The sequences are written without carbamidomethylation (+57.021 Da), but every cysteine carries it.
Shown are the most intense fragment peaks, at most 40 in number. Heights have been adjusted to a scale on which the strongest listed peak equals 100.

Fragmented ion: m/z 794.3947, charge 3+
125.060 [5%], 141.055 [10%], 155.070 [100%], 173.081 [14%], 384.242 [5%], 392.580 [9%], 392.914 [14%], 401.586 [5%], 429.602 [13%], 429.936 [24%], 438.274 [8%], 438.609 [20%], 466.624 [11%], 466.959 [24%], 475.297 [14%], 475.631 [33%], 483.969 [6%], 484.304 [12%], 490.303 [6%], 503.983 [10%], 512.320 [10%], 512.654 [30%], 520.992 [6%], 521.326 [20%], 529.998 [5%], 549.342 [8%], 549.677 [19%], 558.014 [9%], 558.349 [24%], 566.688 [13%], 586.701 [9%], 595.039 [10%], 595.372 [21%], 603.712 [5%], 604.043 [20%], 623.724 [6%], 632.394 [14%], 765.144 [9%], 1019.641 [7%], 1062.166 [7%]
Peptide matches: no peptide assigned

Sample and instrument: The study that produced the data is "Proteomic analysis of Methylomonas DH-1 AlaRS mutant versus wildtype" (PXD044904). Sampled organism(s): Methylomonas sp. Sample details: strain: DH-1; material: cells; medium: nitrate mineral salts medium with 20% methane. Peptides were produced with trypsin as the protease. Spectra were acquired by HCD fragmentation; the instrument was Q Exactive Plus.